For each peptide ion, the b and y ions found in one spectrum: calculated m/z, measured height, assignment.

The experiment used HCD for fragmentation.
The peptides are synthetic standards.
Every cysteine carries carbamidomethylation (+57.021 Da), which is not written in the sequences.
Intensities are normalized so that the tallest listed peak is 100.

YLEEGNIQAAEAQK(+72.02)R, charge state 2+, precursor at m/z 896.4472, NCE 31
175.119	100	y1
277.155	45	b2
375.235	32	y2
406.197	4	b3
423.227	15	y7 2+
487.257	8	y8 2+
535.240	6	b4
574.331	27	y4
592.261	15	b5
600.820	22	y10 2+
703.373	20	y5
706.304	6	b6
758.374	3	y13 2+
774.410	87	y6
819.388	9	b7
845.448	49	y7
947.447	6	b8
973.506	69	y8
1086.590	19	y9
1200.633	29	y10
1257.655	15	y11
1386.697	24	y12

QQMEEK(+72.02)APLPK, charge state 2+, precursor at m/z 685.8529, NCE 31
147.113	24	y1
244.166	100	y2
257.124	9	b2
357.250	7	y3
427.753	1	y7 2+
454.302	23	y4
507.732	1	b8 2+
525.340	12	y5
557.794	1	y9 2+
612.800	2	b10 2+
725.456	11	y6
854.498	15	y7
917.403	2	b7
983.541	12	y8
1014.456	2	b8
1114.581	8	y9
1242.640	1	y10

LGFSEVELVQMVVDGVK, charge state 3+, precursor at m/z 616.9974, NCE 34
147.113	35	y1
171.113	8	b2
303.203	65	y3
517.298	71	y5
534.256	14	b5
616.366	68	y6
633.324	11	b6
747.407	98	y7
762.367	54	b7
875.451	100	b8
875.466	100	y8
974.519	27	b9
974.534	27	y9
1216.661	10	y11

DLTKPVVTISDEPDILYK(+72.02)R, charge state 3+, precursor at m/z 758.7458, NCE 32
175.119	52	y1
229.118	32	b2
269.653	1	y3 2+
330.166	15	b3
375.235	23	y2
377.229	1	b7 2+
382.737	1	y5 2+
427.753	10	b8 2+
440.250	9	y6 2+
488.777	42	y7 2+
527.811	2	b10 2+
538.298	56	y3
585.324	5	b11 2+
649.846	5	b12 2+
651.382	51	y4
654.382	12	b6
698.372	1	b13 2+
753.451	28	b7
764.466	45	y5
854.498	33	b8
879.493	37	y6
908.988	1	y15 2+
950.501	1	b17 2+
967.582	13	b9
976.546	100	y7
1023.560	1	y17 2+
1054.614	2	b10
1105.589	7	y8
1169.641	6	b11
1220.616	11	y9
1298.684	9	b12
1307.648	12	y10
1420.732	1	y11
1510.764	1	b14

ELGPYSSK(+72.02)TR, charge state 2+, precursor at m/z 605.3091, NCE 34
175.119	12	y1
243.134	5	b2
276.167	7	y2
300.155	1	b3
407.209	2	y6 2+
455.735	27	y7 2+
476.283	9	y3
484.246	7	y8 2+
563.315	41	y4
650.347	100	y5
813.410	54	y6
910.463	28	y7
967.484	69	y8
1080.568	1	y9

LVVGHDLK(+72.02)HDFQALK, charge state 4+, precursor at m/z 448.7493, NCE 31
147.113	68	y1
166.121	1	y3 2+
213.160	34	b2
230.150	1	y4 2+
260.197	18	y2
303.684	1	y5 2+
311.171	22	b6 2+
331.234	9	y3
367.713	1	b7 2+
369.250	2	b4
391.221	1	y9 3+
396.212	2	b10 3+
429.563	2	y10 3+
429.727	14	y7 2+
459.293	6	y4
475.249	73	y11 3+
494.256	62	y12 3+
506.309	1	b5
511.600	2	b13 3+
527.279	100	y13 3+
529.785	2	y8 2+
536.301	4	b9 2+
560.302	20	y14 3+
586.327	16	y9 2+
606.361	21	y5
621.336	10	b6
643.841	21	y10 2+
721.388	18	y6
731.378	1	b12 2+
740.881	47	y12 2+
790.415	19	y13 2+
858.447	21	y7
934.536	3	b8
1058.563	3	y8
1171.647	1	y9
1286.674	2	y10
1333.690	1	b11

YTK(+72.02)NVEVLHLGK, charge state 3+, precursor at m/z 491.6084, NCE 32
147.113	100	y1
204.134	46	y2
227.642	13	y4 2+
265.118	38	b2
317.218	42	y3
333.719	8	y6 2+
339.676	3	b5 2+
447.774	12	y8 2+
453.732	9	b7 2+
454.277	67	y4
465.234	35	b3
504.795	17	y9 2+
510.274	11	b8 2+
567.361	47	y5
578.803	15	b9 2+
579.277	75	b4
604.854	24	y10 2+
655.377	10	y11 2+
663.856	1	b11 2+
666.430	95	y6
678.346	37	b5
795.472	61	y7
807.388	9	b6
894.541	18	y8
1008.584	34	y9
1019.541	8	b8

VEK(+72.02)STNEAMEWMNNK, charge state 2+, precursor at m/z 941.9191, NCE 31
147.113	28	y1
229.118	38	b2
261.156	24	y2
375.199	100	y3
429.234	83	b3
430.703	1	b7 2+
466.222	6	b8 2+
506.239	99	y4
516.266	9	b4
617.314	3	b5
692.318	55	y5
731.357	6	b6
821.361	50	y6
860.400	8	b7
952.402	51	y7
1023.439	37	y8
1152.481	9	y9
1266.524	16	y10
1367.572	20	y11
1454.604	35	y12
1508.640	1	b12

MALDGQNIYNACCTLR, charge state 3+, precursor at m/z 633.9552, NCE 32
175.119	48	y1
203.085	49	b2
288.203	9	y2
316.169	22	b3
355.160	6	y5 2+
389.251	12	y3
390.678	1	y6 2+
431.196	19	b4
447.700	5	y7 2+
488.217	10	b5
529.231	5	y8 2+
549.281	35	y4
709.312	61	y5
730.319	45	b7
780.349	59	y6
843.403	28	b8
849.390	3	y14 2+
894.392	100	y7
1006.466	2	b9
1057.455	77	y8
1120.509	1	b10
1170.539	2	y9
1191.546	1	b11
1284.582	5	y10

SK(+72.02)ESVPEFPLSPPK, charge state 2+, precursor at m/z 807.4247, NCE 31
147.113	2	y1
244.166	6	y2
288.155	69	b2
341.218	61	y3
415.201	1	b7 2+
417.198	45	b3
428.250	11	y4
504.230	11	b4
506.279	2	y9 2+
537.261	1	b9 2+
541.334	1	y5
603.298	4	b5
638.387	21	y6
785.456	9	y7
829.394	1	b7
914.498	3	y8
976.462	1	b8
1011.551	100	y9
1110.619	7	y10
1186.599	1	b10
1197.651	12	y11
1273.631	1	b11
1326.694	8	y12
1467.737	1	b13

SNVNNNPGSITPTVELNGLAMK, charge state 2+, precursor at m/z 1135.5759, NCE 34
147.113	40	y1
202.082	100	b2
278.153	19	y2
301.151	32	b3
349.190	24	y3
529.237	36	b5
633.339	28	y6
643.279	25	b6
746.423	24	y7
875.466	31	y8
1172.634	96	y11
1273.682	65	y12
1627.872	27	y16

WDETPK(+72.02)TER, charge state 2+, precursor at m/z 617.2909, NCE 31
175.119	44	y1
302.114	23	b2
304.162	4	y2
351.693	29	y5 2+
405.209	12	y3
431.156	8	b3
532.204	3	b4
605.325	8	y4
629.257	1	b5
702.378	100	y5
803.426	34	y6
829.373	1	b6
930.420	1	b7
932.468	42	y7
1047.495	39	y8

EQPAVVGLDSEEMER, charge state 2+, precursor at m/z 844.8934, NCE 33
175.119	12	y1
258.108	17	b2
304.162	2	y2
355.161	2	b3
426.198	5	b4
435.202	3	y3
525.267	5	b5
564.245	4	y4
582.764	1	y10 2+
624.335	2	b6
693.287	4	y5
716.343	7	y13 2+
780.319	28	y6
895.346	19	y7
1008.430	12	y8
1065.452	100	y9
1164.520	81	y10
1263.589	26	y11
1334.626	11	y12
1431.678	50	y13